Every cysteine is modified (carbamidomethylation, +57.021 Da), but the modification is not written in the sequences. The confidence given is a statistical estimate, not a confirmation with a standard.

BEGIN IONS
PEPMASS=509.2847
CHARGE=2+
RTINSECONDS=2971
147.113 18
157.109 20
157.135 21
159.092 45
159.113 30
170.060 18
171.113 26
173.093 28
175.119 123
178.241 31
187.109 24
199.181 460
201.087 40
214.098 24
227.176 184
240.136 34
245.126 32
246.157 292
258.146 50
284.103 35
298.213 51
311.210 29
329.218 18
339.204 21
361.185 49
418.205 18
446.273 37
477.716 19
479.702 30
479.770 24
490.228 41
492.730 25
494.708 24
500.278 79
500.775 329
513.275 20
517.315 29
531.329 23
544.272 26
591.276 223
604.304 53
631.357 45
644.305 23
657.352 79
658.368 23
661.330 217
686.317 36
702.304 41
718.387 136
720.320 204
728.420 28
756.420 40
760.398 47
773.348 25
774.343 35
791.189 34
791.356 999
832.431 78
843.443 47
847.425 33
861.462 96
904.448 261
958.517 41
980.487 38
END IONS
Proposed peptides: {"RGCIGIVSR": "near certain"}
PTMs: only the fixed ones | Elemental formula: C41H76N16O12S | Intensity explained: 17% | Bonds covered: 6 of 8 | Protein match: Succinate--CoA ligase [ADP/GDP-forming] subunit alpha, mitochondrial (sucl-1, P53596) | Residues: 171-179 | Species: Caenorhabditis elegans | Order not fixed by the main ion series: G2-I4
What each peak is: y1 = 175.119; y5 = 531.329; y8 = 861.462; b5 = 544.272; b6 = 657.352; b7 = 756.420; b8 = 843.443; y1-H2O = 157.109; y2-NH3 = 245.126; a7 = 728.420; precursor-H2O^2+ = 500.278; precursor-NH3^2+ = 500.775
Likely also present: LLAETEDAR/2 at m/z 509.26, with b2 = 227.176; y2 = 246.157; b3 = 298.213; y3 = 361.185; y4 = 490.228; y5 = 591.276; y6 = 720.320; y7 = 791.356

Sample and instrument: Material from Caenorhabditis elegans was analysed. About 1,500 worms per replicate were lysed with SDS/guanidinium buffer, sonicated with glass beads, reduced, alkylated and digested by SP3. Label-free DDA HCD nanoLC-MS/MS used a 2 h gradient on a 50 cm C18 column with an Orbitrap Fusion Lumos. Recorded for this sample: material: whole body; genotype: wild type; treatment: Pseudomonas lurida MYb11; time: 12 h post L4 (young adult); medium: peptone-free medium plates. The proteins underwent trypsin digestion. Acquisition details: instrument Orbitrap Fusion Lumos, fragmentation HCD.